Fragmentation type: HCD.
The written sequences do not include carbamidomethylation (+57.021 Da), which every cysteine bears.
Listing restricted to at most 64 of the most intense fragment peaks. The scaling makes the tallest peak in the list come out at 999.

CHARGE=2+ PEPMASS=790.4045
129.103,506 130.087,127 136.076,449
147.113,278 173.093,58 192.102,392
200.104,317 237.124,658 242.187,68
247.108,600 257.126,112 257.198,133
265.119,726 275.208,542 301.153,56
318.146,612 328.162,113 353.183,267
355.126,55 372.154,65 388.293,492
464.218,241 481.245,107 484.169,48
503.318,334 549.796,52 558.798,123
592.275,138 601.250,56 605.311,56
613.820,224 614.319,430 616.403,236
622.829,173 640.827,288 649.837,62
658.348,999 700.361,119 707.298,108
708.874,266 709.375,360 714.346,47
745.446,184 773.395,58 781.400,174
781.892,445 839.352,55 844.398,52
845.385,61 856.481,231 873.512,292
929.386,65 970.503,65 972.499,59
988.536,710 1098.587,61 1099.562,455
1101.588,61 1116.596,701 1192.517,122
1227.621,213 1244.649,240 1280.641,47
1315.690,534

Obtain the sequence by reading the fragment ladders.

A precursor at m/z 790.4045 with charge 2+ means a neutral mass of 1578.794 Da.

y fragments, read from the C-terminus, starting with one water and one proton (19.018):
y1 147.113: +128.095 = K
y2 275.208: +128.095 = K
y3 388.293: +113.085 = L/I
y4 503.318: +115.025 = D
y5 616.403: +113.085 = L/I
y6 745.446: +129.043 = E
y7 873.512: +128.066 = Q
y8 988.536: +115.024 = D
y9 1116.596: +128.060 = Q
y10 1244.649: +128.053 = Q
y11 1315.690: +71.041 = A
Delta mass, final y ion to intact peptide (MH+): 264.11 = possibly T + Y (order not shown)

b series (read from the N-terminus; start 1.007, a proton):
b2 265.119: +264.112 = possibly T + Y (order not shown)
b4 464.218: +199.099 = possibly A + Q (order not shown)
b5 592.275: +128.057 = Q
b6 707.298: +115.023 = D
b ion 1192.517: +485.219 = a gap (residues unknown)
The last b ion falls 369.27 short of MH+ minus water, which corresponds to a gap (residues unknown)

The steps fix {264.112}AQQDQELDLKK, where a mass stands for residues that they leave open. Read L as L or I.

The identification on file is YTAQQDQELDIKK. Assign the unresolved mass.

- YT: calculated 264.111, observed 264.112
The whole peptide comes to 1578.789 Da, against 1578.794 measured.

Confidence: high
What each peak is: 129.103 y(1)-H2O+; 130.087 y(1)-NH3+; 136.076 imm Y; 147.113 y(1)+; 173.093 internal TA; 200.104 internal AQ; 237.124 a(2)+; 242.187 internal IK; 247.108 b(2)-H2O+; 257.126 internal QQ; 257.198 y(2)-H2O+; 265.119 b(2)+; 275.208 y(2)+; 301.153 internal TAQ; 318.146 b(3)-H2O+; 328.162 internal AQQ; 372.154 internal QQD; 388.293 y(3)+; 464.218 b(4)+; 503.318 y(4)+; 549.796 y(9)-H2O++; 558.798 y(9)++; 592.275 b(5)+; 613.820 y(10)-H2O++; 614.319 y(10)-NH3++; 616.403 y(5)+; 622.829 y(10)++; 649.837 y(11)-NH3++; 658.348 y(11)++; 700.361 y(12)-NH3++; 707.298 b(6)+; 708.874 y(12)++; 709.375 y(12)++ isotope; 745.446 y(6)+; 781.400 precursor-H2O++; 781.892 precursor-NH3++; 856.481 y(7)-NH3+; 873.512 y(7)+; 988.536 y(8)+; 1098.587 y(9)-H2O+; 1099.562 y(9)-NH3+; 1116.596 y(9)+; 1192.517 b(10)+; 1227.621 y(10)-NH3+; 1244.649 y(10)+; 1315.690 y(11)+